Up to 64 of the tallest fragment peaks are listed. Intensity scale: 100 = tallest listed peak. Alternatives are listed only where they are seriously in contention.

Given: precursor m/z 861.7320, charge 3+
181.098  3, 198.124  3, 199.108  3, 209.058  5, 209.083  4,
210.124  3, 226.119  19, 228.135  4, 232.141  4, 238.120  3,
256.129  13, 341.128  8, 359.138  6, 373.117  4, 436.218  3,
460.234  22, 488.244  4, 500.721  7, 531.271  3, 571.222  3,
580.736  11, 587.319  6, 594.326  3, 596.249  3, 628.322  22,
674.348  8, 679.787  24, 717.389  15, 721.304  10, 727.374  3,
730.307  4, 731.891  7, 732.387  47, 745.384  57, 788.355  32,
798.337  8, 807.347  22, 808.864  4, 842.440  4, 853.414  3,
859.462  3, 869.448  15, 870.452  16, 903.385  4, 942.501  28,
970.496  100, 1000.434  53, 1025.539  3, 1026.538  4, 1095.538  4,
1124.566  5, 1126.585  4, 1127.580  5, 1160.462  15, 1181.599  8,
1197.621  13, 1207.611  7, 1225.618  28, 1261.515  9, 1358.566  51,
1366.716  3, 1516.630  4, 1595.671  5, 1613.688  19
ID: TRTEVSAPQPGTPTC[Carbamidomethyl]PDC[Carbamidomethyl]PAPMGR (very high, 99%)
Chemical formula: C105H171N33O37S3 | Backbone bonds with an ion: 18 of 23 | Protein: Microneme protein MIC2 (TGGT1_201780, A0A125YK19) | Precursor neutral mass: 2582.174 Da
Marked peaks: 232.141 y_2+; 460.234 y_4+; 531.271 y_5+; 628.322 y_6+; 788.355 y_7+; 903.385 y_8+; 1000.434 y_9+; 500.721 y_9++; 1160.462 y_10+; 580.736 y_10++; 1261.515 y_11+; 1358.566 y_12+; 679.787 y_12++; 730.307 y_13++; 1516.630 y_14+; 1613.688 y_15+; 807.347 y_15++; 488.244 b_4+; 587.319 b_5+; 674.348 b_6+; 745.384 b_7+; 842.440 b_8+; 970.496 b_9+; 1124.566 b_11+; 1225.618 b_12+; 721.304 y_13-H2O++; 1595.671 y_15-H2O+; 798.337 y_15-H2O++; 727.374 b_7-H2O+; 1207.611 b_12-H2O+; 717.389 a_7+; 942.501 a_9+; 1197.621 a_12+; 181.098 int. TP-H2O; 198.124 int. PQ-CO; 199.108 int. TP; 226.119 int. PQ; 238.120 int. SAP-H2O; 256.129 int. SAP; 341.128 int. PTC[Carbamidomethyl]-H2O; 359.138 int. PTC[Carbamidomethyl]; 373.117 int. C[Carbamidomethyl]PD; 571.222 int. PTC[Carbamidomethyl]PD

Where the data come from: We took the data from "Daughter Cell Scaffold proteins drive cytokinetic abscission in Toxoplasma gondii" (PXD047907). Organism(s): Toxoplasma gondii GT1. Sample conditions: material: tachyzoites. Protease used: trypsin. These spectra were measured on Q Exactive.